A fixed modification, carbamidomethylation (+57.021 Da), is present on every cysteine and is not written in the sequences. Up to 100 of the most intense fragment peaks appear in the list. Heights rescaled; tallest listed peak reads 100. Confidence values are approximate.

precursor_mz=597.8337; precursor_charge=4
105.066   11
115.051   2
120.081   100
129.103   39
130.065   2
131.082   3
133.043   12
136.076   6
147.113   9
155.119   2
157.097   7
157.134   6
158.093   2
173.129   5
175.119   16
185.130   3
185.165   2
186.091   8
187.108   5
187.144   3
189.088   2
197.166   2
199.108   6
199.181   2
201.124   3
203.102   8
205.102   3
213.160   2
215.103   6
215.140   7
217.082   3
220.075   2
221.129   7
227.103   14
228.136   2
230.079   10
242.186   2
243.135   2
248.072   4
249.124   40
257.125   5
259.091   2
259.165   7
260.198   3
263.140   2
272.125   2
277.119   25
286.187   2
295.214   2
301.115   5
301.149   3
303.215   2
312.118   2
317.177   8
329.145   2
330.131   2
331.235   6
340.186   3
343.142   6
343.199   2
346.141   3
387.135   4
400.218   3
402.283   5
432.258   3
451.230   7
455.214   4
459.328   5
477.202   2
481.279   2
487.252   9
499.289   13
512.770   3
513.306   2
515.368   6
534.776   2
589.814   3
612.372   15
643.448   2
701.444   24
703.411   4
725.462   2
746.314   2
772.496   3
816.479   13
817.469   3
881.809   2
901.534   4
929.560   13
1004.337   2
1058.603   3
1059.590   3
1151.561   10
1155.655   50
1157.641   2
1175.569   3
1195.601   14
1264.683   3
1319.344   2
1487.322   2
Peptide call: GVDKVIIAGGDVDTFEEAIKALK
Probability: 0.99
Intensity explained: 34%
Cleavages seen: 14 of 22
Protein match: NAD(P)-dependent alcohol dehydrogenase (adh, A0A0B7H1Q9)
Location: 235-257
Stretches of unproven order: G1-V2, A8-V12, D13-F15, A18-I19
Ions assigned: 147.113 is y1 | 260.198 is y2 | 331.235 is y3 | 459.328 is y4 | 643.448 is y6 | 772.496 is y7 | 901.534 is y8 | 1264.683 is y11 | 157.097 is b2 | 272.125 is b3 | 400.218 is b4 | 499.289 is b5 | 612.372 is b6 | 725.462 is b7 | 242.186 is y2-H2O | 1157.641 is y22-NH3++ | 481.279 is b5-H2O | 129.103 is a2 | 230.079 is int GGD | 301.115 is int AGGD | 329.145 is int GGDV | 330.131 is int DVD | 343.199 is int VDK | 477.202 is int FEEA | 120.081 is Imm-F
Probable second peptide in the scan: FEISCPELDWLVKR/3 at m/z 597.98, with 175.119 is y1 | 277.119 is b2 | 303.215 is y2 | 402.283 is y3 | 515.368 is y4 | 701.444 is y5 | 816.479 is y6 | 929.560 is y7 | 1058.603 is y8 | 1155.655 is y9

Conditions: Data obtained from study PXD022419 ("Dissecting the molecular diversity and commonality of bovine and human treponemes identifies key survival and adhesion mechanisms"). Sample conditions: material: cell pellet. Proteolysis was carried out with trypsin. The measurements were made on Q Exactive.